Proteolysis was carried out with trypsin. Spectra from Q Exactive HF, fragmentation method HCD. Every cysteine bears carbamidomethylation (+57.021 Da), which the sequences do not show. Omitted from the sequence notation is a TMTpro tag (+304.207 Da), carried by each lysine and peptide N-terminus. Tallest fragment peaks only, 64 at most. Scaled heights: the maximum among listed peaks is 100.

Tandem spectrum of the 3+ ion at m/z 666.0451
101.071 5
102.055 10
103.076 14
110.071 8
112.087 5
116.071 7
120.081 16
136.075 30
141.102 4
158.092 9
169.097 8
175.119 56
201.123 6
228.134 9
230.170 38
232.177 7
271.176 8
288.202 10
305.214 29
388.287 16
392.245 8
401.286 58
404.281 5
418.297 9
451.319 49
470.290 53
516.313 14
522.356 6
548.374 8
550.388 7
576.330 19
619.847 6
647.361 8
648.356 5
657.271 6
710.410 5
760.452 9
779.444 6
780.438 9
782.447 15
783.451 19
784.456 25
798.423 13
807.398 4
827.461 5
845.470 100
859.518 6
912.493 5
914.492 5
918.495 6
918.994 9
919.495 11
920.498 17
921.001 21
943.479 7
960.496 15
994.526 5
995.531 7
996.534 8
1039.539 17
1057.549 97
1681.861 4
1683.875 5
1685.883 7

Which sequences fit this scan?
SKDPN(deam)SLEDLLR
Conf.: secure, 99%

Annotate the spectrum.
175.119 → y1
288.202 → y2
401.286 → y3
516.313 → y4
845.470 → y7
960.496 → y8
1057.549 → y9
392.245 → b1
470.290 → b3(2+)
576.330 → b5(2+)
619.847 → b6(2+)
798.423 → b9(2+)
158.092 → y1-NH3
271.176 → y2-NH3
827.461 → y7-H2O
943.479 → y8-NH3
1039.539 → y9-H2O
201.123 → internal SL
657.271 → internal PN(deam)SLED
102.055 → immonium E
112.087 → immonium R-NH3
305.214 → cleaved tag

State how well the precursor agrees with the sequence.
Using the theoretical m/z of 666.0451, one obtains an error of +0.1 ppm.

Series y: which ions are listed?
y1, y2, y3, y4, y7, y8 and y9.

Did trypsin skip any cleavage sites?
Count: 1. Location: after K2.